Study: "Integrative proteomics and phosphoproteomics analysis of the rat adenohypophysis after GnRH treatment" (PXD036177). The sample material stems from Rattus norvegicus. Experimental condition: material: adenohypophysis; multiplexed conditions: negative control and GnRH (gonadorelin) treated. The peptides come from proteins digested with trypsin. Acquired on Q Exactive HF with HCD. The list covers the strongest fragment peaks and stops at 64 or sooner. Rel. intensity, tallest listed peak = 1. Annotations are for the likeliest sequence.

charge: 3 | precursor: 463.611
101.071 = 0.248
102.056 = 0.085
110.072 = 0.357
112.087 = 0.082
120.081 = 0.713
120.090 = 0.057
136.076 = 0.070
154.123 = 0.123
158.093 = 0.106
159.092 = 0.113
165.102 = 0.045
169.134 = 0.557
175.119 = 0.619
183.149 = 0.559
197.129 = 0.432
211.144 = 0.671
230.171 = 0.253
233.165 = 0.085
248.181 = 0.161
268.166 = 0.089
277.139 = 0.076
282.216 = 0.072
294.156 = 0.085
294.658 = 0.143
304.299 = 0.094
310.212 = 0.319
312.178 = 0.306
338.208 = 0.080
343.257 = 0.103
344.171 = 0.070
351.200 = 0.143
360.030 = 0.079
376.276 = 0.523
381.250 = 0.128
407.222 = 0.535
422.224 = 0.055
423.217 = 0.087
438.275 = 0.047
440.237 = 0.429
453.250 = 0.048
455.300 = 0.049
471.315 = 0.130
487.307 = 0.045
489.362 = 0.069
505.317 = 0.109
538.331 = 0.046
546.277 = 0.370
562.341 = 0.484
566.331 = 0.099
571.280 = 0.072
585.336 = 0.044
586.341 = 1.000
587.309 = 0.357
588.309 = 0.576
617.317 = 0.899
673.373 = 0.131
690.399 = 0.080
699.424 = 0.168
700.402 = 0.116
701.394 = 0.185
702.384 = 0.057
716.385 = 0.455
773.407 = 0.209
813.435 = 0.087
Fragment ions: 376.276 y1 +K(tmt), 505.317 y2 +E, 562.341 y3 +G, 690.399 y4 +Q, 343.257 b1 +(tmt)-L, 471.315 b2 +Q, 586.341 b3 +D, 699.424 b4 +L, 487.307 y2-18, 673.373 y4-17, 101.071 Imm-Q, 102.056 Imm-E, 230.171 intact tag
Leading candidate: (tmt)-LQDLQGEK(tmt)
Estimated confidence: 99%
Mods: a TMT 6/10/11-plex tag on the N-terminus and a TMT 6/10/11-plex tag on K8
Calculated monoisotopic mass: 1387.8077 Da
Matched intensity: 23%
Bond coverage: 7 of 7
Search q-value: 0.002
Neutral mass: 1387.811 Da